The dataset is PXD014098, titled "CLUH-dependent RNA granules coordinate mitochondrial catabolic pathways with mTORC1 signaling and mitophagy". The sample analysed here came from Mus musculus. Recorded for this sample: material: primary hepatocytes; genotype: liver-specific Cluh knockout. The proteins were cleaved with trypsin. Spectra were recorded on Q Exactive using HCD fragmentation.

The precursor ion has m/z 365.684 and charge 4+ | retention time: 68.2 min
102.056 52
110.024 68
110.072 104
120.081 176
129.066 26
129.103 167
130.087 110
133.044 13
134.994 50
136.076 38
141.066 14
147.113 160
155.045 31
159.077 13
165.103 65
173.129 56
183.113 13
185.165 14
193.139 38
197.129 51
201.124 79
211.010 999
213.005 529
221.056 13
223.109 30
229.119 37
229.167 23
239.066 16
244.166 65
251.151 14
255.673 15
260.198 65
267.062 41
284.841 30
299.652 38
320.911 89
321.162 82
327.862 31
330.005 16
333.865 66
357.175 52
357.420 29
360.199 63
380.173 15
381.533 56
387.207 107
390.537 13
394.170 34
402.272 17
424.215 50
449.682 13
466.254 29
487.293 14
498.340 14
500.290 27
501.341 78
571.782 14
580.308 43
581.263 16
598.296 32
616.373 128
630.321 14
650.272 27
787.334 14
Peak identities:
120.081	imm. F
129.103	y1-H2O
147.113	y1
130.087	y1-NH3
387.207	y9 3+
110.072	imm. H
333.865	y8 3+
260.198	y2
102.056	imm. E
580.308	y9 2+
155.045	b2-NH3
284.841	y7 3+
500.290	y8 2+
255.673	y4 2+
133.044	imm. C(cam)
Candidates:
  NGEC[Carbamidomethyl]FRADHLLK (prob. 0.99)
Modified residues: carbamidomethylation on C4
Calculated monoisotopic mass: 1458.7038 Da
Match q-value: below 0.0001
Protein match: Glycine--tRNA ligase (Gars1, Q9CZD3)
Species: Mus musculus
Precursor neutral mass: 1458.707 Da